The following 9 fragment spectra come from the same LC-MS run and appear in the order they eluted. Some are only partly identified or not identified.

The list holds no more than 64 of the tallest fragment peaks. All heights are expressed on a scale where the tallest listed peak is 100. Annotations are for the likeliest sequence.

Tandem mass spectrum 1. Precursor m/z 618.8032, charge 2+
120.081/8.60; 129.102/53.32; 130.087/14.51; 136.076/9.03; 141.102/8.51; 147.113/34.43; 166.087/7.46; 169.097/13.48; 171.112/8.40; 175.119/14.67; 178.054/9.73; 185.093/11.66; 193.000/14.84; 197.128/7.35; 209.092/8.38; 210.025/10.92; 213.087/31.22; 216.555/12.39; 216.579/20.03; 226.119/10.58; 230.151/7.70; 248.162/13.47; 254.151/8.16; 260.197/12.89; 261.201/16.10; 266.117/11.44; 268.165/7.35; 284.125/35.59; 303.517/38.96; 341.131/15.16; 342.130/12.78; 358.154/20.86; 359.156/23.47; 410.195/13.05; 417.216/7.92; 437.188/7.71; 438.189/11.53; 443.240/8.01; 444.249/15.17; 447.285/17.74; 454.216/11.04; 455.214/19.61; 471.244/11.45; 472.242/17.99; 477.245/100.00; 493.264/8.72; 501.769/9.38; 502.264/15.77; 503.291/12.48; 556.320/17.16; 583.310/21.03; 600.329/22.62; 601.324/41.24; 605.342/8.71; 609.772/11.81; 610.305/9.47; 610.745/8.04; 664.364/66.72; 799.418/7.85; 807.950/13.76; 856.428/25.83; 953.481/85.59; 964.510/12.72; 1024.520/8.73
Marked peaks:
477.25,y(10)++
953.48,y(10)
284.13,b(3)
213.09,b(2)
856.43,y(9)
556.32,y(5)
175.12,y(1)
185.09,a(2)
266.12,b(3)-H2O
226.12,int APG
1024.52,y(11)
Putative IDs: {"DPAPGGGEPNGLR": "95%"}
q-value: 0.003 | From protein: Glucan 1,6-alpha-glucosidase (DFP98_105201, A0A3D9KH29)

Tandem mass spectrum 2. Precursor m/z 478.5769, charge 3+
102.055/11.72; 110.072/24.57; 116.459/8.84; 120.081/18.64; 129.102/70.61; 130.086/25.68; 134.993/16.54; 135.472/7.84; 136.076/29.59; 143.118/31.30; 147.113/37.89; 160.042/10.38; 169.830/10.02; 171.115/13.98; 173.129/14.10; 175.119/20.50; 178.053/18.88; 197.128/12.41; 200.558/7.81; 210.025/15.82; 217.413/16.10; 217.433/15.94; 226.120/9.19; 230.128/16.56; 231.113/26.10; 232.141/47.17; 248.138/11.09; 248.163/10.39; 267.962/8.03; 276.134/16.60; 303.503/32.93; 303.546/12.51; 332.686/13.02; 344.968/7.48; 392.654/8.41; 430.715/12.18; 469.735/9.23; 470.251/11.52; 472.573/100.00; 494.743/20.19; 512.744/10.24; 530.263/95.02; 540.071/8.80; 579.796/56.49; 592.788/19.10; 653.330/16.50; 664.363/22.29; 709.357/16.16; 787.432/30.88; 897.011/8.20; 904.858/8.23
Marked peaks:
472.57,prec-H2O+++
530.26,y(9)++
579.80,y(10)++
232.14,y(2)
175.12,y(1)
494.74,y(8)++
592.79,b(10)-H2O++
120.08,Imm-F
276.13,b(2)
653.33,y(11)++
430.72,y(7)++
102.06,Imm-E
248.14,a(2)
Putative IDs: {"QFVAQRDELDGR": "98%"}
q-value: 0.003 | From protein: DUF5057 domain-containing protein (KB449_05050, A0ABT6TBV2)

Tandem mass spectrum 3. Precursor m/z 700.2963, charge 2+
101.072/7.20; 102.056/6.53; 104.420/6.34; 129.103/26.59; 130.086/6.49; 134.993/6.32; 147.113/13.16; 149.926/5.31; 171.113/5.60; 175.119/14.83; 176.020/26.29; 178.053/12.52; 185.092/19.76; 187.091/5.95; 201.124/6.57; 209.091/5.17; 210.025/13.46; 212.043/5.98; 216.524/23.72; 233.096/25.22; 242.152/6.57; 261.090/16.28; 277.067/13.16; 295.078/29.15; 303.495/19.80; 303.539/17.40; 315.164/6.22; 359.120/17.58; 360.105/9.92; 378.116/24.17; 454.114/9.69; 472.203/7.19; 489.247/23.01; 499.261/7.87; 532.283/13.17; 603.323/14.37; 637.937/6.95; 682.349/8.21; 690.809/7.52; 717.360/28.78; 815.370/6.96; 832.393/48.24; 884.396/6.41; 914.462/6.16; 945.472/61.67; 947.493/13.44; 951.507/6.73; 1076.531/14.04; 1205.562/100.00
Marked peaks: none
Putative IDs: no reliable match

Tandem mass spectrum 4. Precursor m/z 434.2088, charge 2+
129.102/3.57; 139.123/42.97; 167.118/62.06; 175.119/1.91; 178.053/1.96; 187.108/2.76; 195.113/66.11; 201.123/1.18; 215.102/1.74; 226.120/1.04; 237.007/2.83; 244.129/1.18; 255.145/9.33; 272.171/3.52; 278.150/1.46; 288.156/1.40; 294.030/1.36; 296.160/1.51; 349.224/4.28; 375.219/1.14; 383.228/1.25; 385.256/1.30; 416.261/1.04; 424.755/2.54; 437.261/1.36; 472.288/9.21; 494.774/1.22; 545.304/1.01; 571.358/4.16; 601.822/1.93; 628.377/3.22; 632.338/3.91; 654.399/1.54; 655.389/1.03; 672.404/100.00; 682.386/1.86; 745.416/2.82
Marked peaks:
129.10,y(1)-H2O
Putative IDs: {"DTLFDEK": "30%"}

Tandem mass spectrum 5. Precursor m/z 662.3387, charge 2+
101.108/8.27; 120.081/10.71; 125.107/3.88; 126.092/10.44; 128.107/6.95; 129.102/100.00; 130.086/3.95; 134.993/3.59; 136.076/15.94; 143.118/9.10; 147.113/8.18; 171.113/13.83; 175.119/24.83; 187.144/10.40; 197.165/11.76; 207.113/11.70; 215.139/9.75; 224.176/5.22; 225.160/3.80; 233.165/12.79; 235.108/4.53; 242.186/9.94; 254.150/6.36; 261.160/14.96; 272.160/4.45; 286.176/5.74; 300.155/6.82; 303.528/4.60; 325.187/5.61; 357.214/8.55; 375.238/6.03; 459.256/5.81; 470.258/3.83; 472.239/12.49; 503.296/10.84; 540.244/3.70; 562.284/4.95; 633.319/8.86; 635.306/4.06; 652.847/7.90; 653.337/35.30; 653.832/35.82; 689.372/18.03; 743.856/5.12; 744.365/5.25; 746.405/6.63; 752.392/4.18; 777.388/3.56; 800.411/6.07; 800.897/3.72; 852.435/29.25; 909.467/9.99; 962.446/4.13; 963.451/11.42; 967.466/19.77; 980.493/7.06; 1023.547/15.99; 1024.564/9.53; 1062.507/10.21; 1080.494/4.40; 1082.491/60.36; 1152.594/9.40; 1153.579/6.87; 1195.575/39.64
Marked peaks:
653.83,prec-NH3++
653.34,prec-H2O++
852.44,y(7)
175.12,y(1)
689.37,y(6)
136.08,Imm-Y
472.24,b(4)
215.14,a(2)
980.49,y(8)
635.31,b(5)
Putative IDs: {"ELTQYADRTAR": "45%"}

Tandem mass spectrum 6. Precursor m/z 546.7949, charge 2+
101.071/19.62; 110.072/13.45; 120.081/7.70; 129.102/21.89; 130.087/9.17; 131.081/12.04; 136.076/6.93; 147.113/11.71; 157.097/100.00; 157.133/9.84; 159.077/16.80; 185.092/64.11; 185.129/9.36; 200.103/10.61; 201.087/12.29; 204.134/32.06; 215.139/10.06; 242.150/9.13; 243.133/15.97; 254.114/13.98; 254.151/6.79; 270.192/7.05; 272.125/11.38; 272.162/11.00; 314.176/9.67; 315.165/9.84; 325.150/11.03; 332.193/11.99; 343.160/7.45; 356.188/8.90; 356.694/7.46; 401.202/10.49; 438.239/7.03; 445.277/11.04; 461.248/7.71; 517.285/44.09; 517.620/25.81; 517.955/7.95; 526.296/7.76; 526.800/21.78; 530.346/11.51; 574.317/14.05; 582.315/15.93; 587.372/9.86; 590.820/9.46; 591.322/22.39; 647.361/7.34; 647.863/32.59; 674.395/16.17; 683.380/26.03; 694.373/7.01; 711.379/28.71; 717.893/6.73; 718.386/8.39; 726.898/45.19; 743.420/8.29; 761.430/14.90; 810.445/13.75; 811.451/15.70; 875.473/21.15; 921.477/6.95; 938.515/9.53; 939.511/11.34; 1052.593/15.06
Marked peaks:
875.47,b(8)
101.07,Imm-Q
674.40,b(6)
761.43,b(7)
201.09,y(2)-NH3
530.35,b(4)
200.10,y(2)-H2O
587.37,b(5)
743.42,b(7)-H2O
120.08,Imm-F
270.19,b(2)
438.24,b(8)++
Putative IDs: {"IRLFGSSNQA": "85%"}
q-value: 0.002 | From protein: Class II fructose-1,6-bisphosphate aldolase (fba, A0ABT6TRJ3)

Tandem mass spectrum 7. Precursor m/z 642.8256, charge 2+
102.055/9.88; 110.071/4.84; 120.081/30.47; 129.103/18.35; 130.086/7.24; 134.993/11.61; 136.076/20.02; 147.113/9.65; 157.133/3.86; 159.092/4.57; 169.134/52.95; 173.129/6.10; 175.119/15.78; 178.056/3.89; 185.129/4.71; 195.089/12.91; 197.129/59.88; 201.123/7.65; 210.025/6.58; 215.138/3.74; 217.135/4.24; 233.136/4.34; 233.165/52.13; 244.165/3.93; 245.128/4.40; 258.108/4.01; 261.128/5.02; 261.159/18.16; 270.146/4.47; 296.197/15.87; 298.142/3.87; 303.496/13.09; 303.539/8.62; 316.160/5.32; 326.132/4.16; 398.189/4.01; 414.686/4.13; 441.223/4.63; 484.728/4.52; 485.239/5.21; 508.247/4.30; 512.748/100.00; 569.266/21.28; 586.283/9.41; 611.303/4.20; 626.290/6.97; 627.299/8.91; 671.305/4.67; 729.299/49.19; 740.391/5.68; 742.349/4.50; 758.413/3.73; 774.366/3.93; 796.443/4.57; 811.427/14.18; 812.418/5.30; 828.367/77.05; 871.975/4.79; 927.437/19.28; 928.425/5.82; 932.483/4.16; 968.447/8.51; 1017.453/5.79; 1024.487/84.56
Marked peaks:
512.75,y(9)++
1024.49,y(9)
828.37,y(7)
197.13,int PV
169.13,int PV-CO
233.17,a(2)
729.30,y(6)
120.08,Imm-F
569.27,y(5)
136.08,Imm-Y
927.44,y(8)
261.16,b(2)
296.20,int PVV
175.12,y(1)
586.28,y(10)++
245.13,int FP
217.14,int FP-CO
414.69,y(7)++
Putative IDs: {"IFPVVC[+57.0215]GSSYR": "98%"}
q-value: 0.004 | From protein: Elongation factor G (fusA, A0ABT6T972)

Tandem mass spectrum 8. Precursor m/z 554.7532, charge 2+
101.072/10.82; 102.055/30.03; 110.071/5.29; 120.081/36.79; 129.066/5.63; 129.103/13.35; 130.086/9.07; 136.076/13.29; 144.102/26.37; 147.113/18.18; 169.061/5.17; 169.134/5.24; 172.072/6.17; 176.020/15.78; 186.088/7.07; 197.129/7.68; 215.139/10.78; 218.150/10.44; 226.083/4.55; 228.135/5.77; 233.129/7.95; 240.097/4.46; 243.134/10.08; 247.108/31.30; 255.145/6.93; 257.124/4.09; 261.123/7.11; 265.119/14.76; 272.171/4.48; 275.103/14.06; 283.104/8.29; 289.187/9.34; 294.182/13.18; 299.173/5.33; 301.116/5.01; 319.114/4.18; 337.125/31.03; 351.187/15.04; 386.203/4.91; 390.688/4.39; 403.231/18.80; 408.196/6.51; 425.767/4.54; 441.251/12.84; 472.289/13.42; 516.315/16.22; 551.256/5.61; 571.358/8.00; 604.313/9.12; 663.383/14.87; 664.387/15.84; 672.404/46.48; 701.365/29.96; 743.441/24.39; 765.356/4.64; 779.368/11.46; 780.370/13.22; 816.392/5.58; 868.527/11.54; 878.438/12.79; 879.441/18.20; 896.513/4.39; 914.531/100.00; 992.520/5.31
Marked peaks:
120.08,Imm-F
102.06,a(1)
701.37,y(5)
147.11,y(1)
351.19,y(5)++
265.12,a(2)
275.10,b(2)-H2O
129.10,y(1)-H2O
136.08,Imm-Y
294.18,y(2)
441.25,y(3)
604.31,y(4)
130.09,y(1)-NH3
408.20,int PYF
816.39,y(6)
Putative IDs: {"EYDPYFFK": "98%"}
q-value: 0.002 | From protein: Extracellular solute-binding protein (KB449_06045, A0ABT6TDU5)
Probably co-isolated: LGEHNIDVLEGNEQFINAAK (4+, m/z 553.53): y(2) 218.15, y(3) 289.19, y(4) 403.23, y(5) 516.32, b(5) 551.26, y(6) 663.38, b(7) 779.37, b(8) 878.44

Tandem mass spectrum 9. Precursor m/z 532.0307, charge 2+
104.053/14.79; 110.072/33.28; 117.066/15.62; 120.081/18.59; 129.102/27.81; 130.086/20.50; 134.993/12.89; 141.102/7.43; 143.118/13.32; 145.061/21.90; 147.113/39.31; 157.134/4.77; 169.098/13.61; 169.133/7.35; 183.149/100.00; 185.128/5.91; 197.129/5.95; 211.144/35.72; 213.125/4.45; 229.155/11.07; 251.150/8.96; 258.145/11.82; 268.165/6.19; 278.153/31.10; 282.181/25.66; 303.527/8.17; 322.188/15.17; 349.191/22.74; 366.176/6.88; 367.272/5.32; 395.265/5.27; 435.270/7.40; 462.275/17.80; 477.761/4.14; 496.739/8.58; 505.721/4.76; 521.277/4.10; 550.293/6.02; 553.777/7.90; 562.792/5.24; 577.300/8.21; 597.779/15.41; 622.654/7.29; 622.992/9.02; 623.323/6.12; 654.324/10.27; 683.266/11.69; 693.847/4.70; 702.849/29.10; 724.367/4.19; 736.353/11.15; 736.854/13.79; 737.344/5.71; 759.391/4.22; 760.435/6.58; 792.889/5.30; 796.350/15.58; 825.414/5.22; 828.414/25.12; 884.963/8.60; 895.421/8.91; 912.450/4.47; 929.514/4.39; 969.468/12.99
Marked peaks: none
Putative IDs: none found
Some peaks fit a peptide that may have been co-isolated: SGLPIALHLDHGSTFDIAMK (4+, m/z 531.53): b(2) 145.06, y(1) 147.11, b(3) 258.15, y(2) 278.15, y(3) 349.19, y(4) 462.28, y(5) 577.30, y(6) 724.37, y(7) 825.41, y(8) 912.45, y(9) 969.47

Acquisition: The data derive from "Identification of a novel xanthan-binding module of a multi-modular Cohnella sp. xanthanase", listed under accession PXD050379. The material is from Cohnella sp. Sample conditions: strain: 56 VKM B-36720; genome: JAZDQE000000000; material: culture supernatant (secretome); extract: in-gel tryptic digest. Proteolytic enzyme: trypsin. Mass spectrometer Q Exactive HF, fragmentation HCD.